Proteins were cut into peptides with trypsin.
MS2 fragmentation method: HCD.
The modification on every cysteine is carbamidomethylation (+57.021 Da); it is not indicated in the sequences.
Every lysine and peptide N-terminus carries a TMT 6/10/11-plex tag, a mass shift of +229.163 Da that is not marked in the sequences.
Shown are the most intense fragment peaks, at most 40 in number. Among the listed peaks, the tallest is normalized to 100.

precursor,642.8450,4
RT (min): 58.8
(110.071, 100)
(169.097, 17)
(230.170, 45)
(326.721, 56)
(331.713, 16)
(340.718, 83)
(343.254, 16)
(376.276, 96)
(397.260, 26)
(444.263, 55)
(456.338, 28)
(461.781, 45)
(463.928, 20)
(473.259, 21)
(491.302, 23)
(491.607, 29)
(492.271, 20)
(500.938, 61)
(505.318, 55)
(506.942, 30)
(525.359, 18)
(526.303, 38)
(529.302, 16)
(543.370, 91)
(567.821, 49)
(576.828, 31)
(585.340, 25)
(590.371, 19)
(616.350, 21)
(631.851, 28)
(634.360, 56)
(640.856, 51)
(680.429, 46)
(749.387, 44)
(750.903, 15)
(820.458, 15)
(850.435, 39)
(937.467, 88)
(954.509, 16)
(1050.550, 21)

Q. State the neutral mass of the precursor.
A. Result 2567.351 Da; calc: (m/z − 1.00728) × 4.

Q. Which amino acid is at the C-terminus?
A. K (lysine).

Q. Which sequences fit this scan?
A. LLSHLEETQHTISTDEEK
Match confidence: near certain, 99%

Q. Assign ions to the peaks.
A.
| m/z | ion |
|---|---|
| 376.276 | y1 |
| 505.318 | y2 |
| 634.360 | y3 |
| 749.387 | y4 |
| 850.435 | y5 |
| 937.467 | y6 |
| 1050.550 | y7 |
| 343.254 | b1 |
| 456.338 | b2 |
| 543.370 | b3 |
| 680.429 | b4 |
| 340.718 | b4²⁺ |
| 397.260 | b5²⁺ |
| 461.781 | b6²⁺ |
| 526.303 | b7²⁺ |
| 576.828 | b8²⁺ |
| 640.856 | b9²⁺ |
| 473.259 | b10³⁺ |
| 506.942 | b11³⁺ |
| 616.350 | y3-H2O |
| 525.359 | b3-H2O |
| 331.713 | b4-H2O²⁺ |
| 567.821 | b8-H2O²⁺ |
| 631.851 | b9-H2O²⁺ |
| 750.903 | b11-H2O²⁺ |
| 110.071 | immonium H |
| 230.170 | tag ion |

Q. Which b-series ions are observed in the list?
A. b1, b2, b3, b4, b5, b6, b7, b8, b9, b10 and b11.